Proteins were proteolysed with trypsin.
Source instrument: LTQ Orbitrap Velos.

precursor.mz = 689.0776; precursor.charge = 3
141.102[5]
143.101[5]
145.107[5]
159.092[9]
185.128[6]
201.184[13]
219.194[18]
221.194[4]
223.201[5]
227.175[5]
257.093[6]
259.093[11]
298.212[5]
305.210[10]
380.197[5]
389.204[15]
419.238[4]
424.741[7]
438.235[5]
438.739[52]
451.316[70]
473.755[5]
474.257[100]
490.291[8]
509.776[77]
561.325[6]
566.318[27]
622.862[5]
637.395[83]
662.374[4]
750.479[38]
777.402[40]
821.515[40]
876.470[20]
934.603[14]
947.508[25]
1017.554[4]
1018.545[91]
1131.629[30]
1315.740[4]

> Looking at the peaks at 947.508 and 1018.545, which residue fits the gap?
The peaks are 71.037 apart, matching alanine (A) with residue mass 71.037.

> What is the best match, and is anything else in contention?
{"[+304.2054]-NAATDVAALLALWK[+304.2054]": "secure, 99%"}

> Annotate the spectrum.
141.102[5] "?"
143.101[5] "?"
145.107[5] "?"
159.092[9] "imm W"
185.128[6] "AL internal"
201.184[13] "?"
219.194[18] "?"
221.194[4] "?"
223.201[5] "?"
227.175[5] "LL internal"
257.093[6] "?"
259.093[11] "?"
298.212[5] "ALL internal"
305.210[10] "whole tag"
380.197[5] "?"
389.204[15] "?"
419.238[4] "?"
424.741[7] "?"
438.235[5] "?"
438.739[52] "?"
451.316[70] "y1"
473.755[5] "?"
474.257[100] "?"
490.291[8] "b2"
509.776[77] "?"
561.325[6] "b3"
566.318[27] "?"
622.862[5] "?"
637.395[83] "y2"
662.374[4] "b4"
750.479[38] "y3"
777.402[40] "b5"
821.515[40] "y4"
876.470[20] "b6"
934.603[14] "y5"
947.508[25] "b7"
1017.554[4] "?"
1018.545[91] "b8"
1131.629[30] "b9"
1315.740[4] "b11"

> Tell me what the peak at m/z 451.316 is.
The peak at m/z 451.316 belongs to y1, i.e. the last residue (K), charge 1+.

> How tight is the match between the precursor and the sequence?
Against the calculated m/z of 689.0804, the error is -4.0 ppm.

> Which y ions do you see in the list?
y1, y2, y3, y4 and y5.

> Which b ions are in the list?
b2, b3, b4, b5, b6, b7, b8, b9 and b11.